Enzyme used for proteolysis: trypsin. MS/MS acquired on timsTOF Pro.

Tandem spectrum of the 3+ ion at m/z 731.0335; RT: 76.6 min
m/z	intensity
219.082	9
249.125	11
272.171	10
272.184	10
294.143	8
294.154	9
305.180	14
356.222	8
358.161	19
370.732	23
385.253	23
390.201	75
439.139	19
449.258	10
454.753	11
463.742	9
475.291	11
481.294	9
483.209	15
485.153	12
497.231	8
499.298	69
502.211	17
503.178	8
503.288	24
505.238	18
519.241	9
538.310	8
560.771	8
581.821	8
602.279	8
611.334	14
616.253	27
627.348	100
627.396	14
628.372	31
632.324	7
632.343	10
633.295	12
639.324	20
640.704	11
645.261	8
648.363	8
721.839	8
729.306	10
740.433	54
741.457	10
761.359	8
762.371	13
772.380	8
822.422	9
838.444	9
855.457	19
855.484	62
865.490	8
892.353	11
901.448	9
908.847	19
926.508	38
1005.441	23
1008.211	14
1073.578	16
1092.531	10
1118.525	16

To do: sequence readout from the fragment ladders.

Precursor m/z 731.0335 at 3+ works out to 2190.079 Da neutral mass.

y-ion series, C-terminus onward, starting at 19.018 (water plus a proton):
y2 272.171: +253.153 = a gap, perhaps P + R
y3 385.253: +113.082 = L/I
y4 499.298: +114.045 = N
y5 627.348: +128.050 = Q
y6 740.433: +113.085 = L/I
y7 855.457: +115.024 = D
y8 926.508: +71.051 = A
y9 1073.578: +147.070 = F
From the last y ion to the whole peptide (MH+): 1117.51 = residues not identified by this step

In the b series, reading runs from the N-terminus and begins at a proton (1.007):
b(n) 390.201: +389.194 = residues not identified by this step
b(n) 503.288: +113.087 = L/I
b(n) 632.324: +129.036 = E
b(n) 761.359: +129.035 = E
b(n) 1005.441: +244.082 = a gap, perhaps D + E, or M(+15.99) + P
b(n) 1118.525: +113.084 = L/I

From these steps alone: [389.194 Da]LEE[244.082 Da]LFADLQNL[253.153 Da]. Leu and Ile weigh the same, so both are written L.

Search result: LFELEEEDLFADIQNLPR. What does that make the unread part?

- LFE: calculated 389.195, observed 389.194
- ED: calculated 244.070, observed 244.082
- PR: calculated 253.154, observed 253.153
Its calculated mass is 2190.084 Da, and the precursor gives 2190.079.

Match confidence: 99%
Peaks accounted for:
272.171  y2
385.253  y3
499.298  y4
627.348  y5
740.433  y6
855.457  y7
926.508  y8
1073.578  y9
901.448  y15²⁺
390.201  b3
503.288  b4
632.324  b5
761.359  b6
1005.441  b8
1118.525  b9
838.444  y7-NH3
454.753  y8-H2O²⁺
475.291  a4
358.161  int. EDL
519.241  int. FELE